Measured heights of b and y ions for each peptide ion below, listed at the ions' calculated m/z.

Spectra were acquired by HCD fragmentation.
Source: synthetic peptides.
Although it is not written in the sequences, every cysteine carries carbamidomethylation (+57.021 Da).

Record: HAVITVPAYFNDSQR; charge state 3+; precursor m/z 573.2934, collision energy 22
```
#1 175.119	10 y1+
#2 209.103	10 b2+
#3 308.172	20 b3+
#4 311.190	20 b6++
#5 359.716	100 b7++
#6 383.678	60 y6++
#7 390.210	40 y3+
#8 395.235	60 b8++
#9 421.256	30 b4+
#10 465.209	90 y7++
#11 476.766	80 b9++
#12 505.237	50 y4+
#13 522.303	100 b5+
#14 549.254	1000 y9++
#15 598.788	10 y10++
#16 619.279	220 y5+
#17 621.372	430 b6+
#18 766.348	270 y6+
#19 789.462	210 b8+
#20 929.411	160 y7+
#21 952.525	80 b9+
#22 1000.448	70 y8+
#23 1097.501	130 y9+
```

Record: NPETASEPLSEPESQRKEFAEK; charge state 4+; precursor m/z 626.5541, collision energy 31
```
#1 147.113	90 y1+
#2 212.103	50 b2+
#3 276.155	30 y2+
#4 341.146	40 b3+
#5 347.193	30 y3+
#6 442.193	60 b4+
#7 450.233	120 y11+++
#8 494.261	50 y4+
#9 513.230	90 b5+
#10 561.799	50 y9++
#11 592.304	230 y15+++
#12 600.262	70 b6+
#13 623.304	20 y5+
#14 626.320	800 y10++
#15 674.846	870 y11++
#16 729.305	290 b7+
#17 739.368	110 y12++
#18 751.398	20 y6+
#19 782.884	1000 y13++
#20 786.368	20 b21+++
#21 839.426	180 y14++
#22 887.952	260 y15++
#23 939.442	30 b9+
#24 1348.686	30 y11+
```

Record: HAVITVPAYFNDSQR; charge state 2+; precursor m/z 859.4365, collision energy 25
```
#1 209.103	270 b2+
#2 308.172	230 b3+
#3 390.210	50 y3+
#4 421.256	190 b4+
#5 522.303	100 b5+
#6 621.372	420 b6+
#7 766.348	20 y6+
#8 1097.501	1000 y9+
#9 1196.569	120 y10+
#10 1297.617	290 y11+
#11 1328.663	10 b12+
#12 1410.701	210 y12+
#13 1509.770	200 y13+
#14 1580.807	30 y14+
```

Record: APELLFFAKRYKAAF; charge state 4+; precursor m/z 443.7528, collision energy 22
```
#1 166.086	65 y1+
#2 169.097	65 b2+
#3 298.140	32 b3+
#4 367.878	32 y9+++
#5 411.224	81 b4+
#6 416.901	81 y10+++
#7 454.596	32 y11+++
#8 477.780	113 y8++
#9 492.290	48 y12+++
#10 512.629	65 b13+++
#11 524.308	81 b5+
#12 535.305	145 y13+++
#13 536.308	16 b14+++
#14 551.314	339 y9++
#15 567.656	1000 y14+++
#16 624.848	226 y10++
#17 681.390	97 y11++
#18 737.932	65 y12++
#19 802.453	32 y13++
```

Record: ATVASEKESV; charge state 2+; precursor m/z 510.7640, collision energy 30
```
#1 118.086	160 y1+
#2 173.092	330 b2+
#3 205.118	120 y2+
#4 272.160	230 b3+
#5 339.669	70 y6++
#6 343.198	110 b4+
#7 424.722	80 y8++
#8 430.230	60 b5+
#9 462.256	180 y4+
#10 591.298	150 y5+
#11 678.330	620 y6+
#12 749.368	1000 y7+
#13 848.436	410 y8+
#14 903.442	120 b9+
```

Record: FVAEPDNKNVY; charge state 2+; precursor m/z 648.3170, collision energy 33
```
#1 182.081	220 y1+
#2 247.144	1000 b2+
#3 281.150	40 y2+
#4 318.181	460 b3+
#5 425.209	190 y7++
#6 447.224	110 b4+
#7 508.246	20 b9++
#8 523.287	90 y4+
#9 544.277	10 b5+
#10 637.330	80 y5+
#11 773.346	10 b7+
#12 849.410	490 y7+
#13 901.441	50 b8+
#14 978.453	30 y8+
#15 1015.484	140 b9+
#16 1049.490	120 y9+
#17 1114.553	30 b10+
```

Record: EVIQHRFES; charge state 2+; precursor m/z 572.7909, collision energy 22
```
#1 106.050	20 y1+
#2 229.118	430 b2+
#3 235.092	30 y2+
#4 342.202	110 b3+
#5 382.161	70 y3+
#6 382.214	40 b6++
#7 402.193	110 y6++
#8 455.748	190 b7++
#9 458.735	920 y7++
#10 470.261	90 b4+
#11 508.270	220 y8++
#12 520.270	1000 b8++
#13 538.262	280 y4+
#14 607.320	110 b5+
#15 675.321	650 y5+
#16 763.421	110 b6+
#17 803.379	650 y6+
#18 910.489	40 b7+
#19 916.464	430 y7+
```